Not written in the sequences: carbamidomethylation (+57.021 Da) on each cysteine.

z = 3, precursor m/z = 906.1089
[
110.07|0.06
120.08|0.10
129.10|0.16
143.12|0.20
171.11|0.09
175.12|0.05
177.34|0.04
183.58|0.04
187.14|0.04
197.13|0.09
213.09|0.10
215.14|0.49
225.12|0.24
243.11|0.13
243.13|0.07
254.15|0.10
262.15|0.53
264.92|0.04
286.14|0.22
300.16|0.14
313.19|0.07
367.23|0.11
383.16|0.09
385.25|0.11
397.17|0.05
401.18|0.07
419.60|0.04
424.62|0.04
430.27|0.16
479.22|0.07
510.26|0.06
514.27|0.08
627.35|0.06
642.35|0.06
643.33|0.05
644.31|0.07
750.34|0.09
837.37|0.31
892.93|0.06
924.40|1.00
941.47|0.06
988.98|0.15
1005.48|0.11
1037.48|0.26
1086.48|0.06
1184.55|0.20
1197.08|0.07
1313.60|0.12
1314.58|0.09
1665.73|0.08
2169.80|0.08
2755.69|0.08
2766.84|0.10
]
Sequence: ELGLDPDPSKHTIEFLSSGTSQDSR
Confidence: high, 90%
PTMs: none | Calculated monoisotopic mass: 2715.2988 Da | Matched intensity: 64% | Backbone bonds with an ion: 11 of 24 | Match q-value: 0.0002 | Source protein: Oligopeptide ABC transporter substrate-bindingprotein (TPE_2092, S6A4N0)
Peak annotations:
[
110.07|0.06 Imm-H
120.08|0.10 Imm-F
129.10|0.16 unknown
143.12|0.20 int. LG-CO
171.11|0.09 int. LG
175.12|0.05 y1
177.34|0.04 unknown
183.58|0.04 unknown
187.14|0.04 unknown
197.13|0.09 unknown
213.09|0.10 int. DP
215.14|0.49 a2
225.12|0.24 b2-H2O
243.11|0.13 unknown
243.13|0.07 b2
254.15|0.10 unknown
262.15|0.53 y2
264.92|0.04 unknown
286.14|0.22 int. GLD
300.16|0.14 b3
313.19|0.07 int. PSK
367.23|0.11 unknown
383.16|0.09 unknown
385.25|0.11 unknown
397.17|0.05 unknown
401.18|0.07 unknown
419.60|0.04 unknown
424.62|0.04 unknown
430.27|0.16 unknown
479.22|0.07 unknown
510.26|0.06 b5-H2O
514.27|0.08 unknown
627.35|0.06 unknown
642.35|0.06 unknown
643.33|0.05 unknown
644.31|0.07 unknown
750.34|0.09 y7
837.37|0.31 y8
892.93|0.06 unknown
924.40|1.00 y9
941.47|0.06 unknown
988.98|0.15 y18++
1005.48|0.11 unknown
1037.48|0.26 y10
1086.48|0.06 unknown
1184.55|0.20 y11
1197.08|0.07 unknown
1313.60|0.12 y12
1314.58|0.09 unknown
1665.73|0.08 unknown
2169.80|0.08 unknown
2755.69|0.08 unknown
2766.84|0.10 unknown
]

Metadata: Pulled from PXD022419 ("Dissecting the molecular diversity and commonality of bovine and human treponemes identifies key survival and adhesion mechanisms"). Recorded for this sample: organism: Treponema pedis; material: cell pellet. For digestion, trypsin was used. The mass spectrometer used for acquisition was Q Exactive.